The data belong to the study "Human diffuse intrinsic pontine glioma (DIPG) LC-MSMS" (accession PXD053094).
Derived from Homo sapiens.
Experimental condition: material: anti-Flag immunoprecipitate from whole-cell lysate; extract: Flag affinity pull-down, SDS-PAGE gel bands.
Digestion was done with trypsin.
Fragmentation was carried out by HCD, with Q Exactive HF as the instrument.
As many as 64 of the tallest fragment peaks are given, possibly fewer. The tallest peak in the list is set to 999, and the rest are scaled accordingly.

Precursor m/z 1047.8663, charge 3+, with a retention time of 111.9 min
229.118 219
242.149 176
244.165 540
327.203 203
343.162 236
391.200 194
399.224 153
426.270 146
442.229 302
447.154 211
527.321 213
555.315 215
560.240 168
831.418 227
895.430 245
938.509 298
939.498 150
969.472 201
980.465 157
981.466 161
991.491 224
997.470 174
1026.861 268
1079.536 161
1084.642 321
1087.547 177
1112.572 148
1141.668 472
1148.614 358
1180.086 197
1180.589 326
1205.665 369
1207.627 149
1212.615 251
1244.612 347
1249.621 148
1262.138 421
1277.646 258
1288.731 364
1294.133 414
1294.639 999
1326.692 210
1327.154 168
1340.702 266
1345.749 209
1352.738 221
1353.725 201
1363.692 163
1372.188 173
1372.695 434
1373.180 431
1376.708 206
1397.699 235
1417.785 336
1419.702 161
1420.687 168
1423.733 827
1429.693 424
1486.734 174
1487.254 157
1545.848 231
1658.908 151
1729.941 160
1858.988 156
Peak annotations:
mz,ion
244.165,y2
391.200,y3
938.509,y8
1205.665,y11
1352.738,y12
1180.086,y21++
1244.612,y22++
1294.133,y23++
1372.188,y25++
1429.693,y26++
399.224,b4
555.315,b6
969.472,b10
1419.702,b14
327.203,y3-CH4SO
426.270,y4-CH4SO
1084.642,y10-CH4SO
1141.668,y11-CH4SO
1288.731,y12-CH4SO
1658.908,y15-CH4SO
1212.615,y22-CH4SO++
1262.138,y23-CH4SO++
1363.692,y25-NH3++
1397.699,y26-CH4SO++
1420.687,y26-H2O++
527.321,a6
442.229,int ALQE
1180.589,y21++ isotope
1294.639,y23++ isotope
1372.695,y25++ isotope
Peptide: GLIDGVVEADLVEALQEFGPISYVVVM(ox)PK + a potassium ion in place of a proton (+37.956 Da) (site open) - toss-up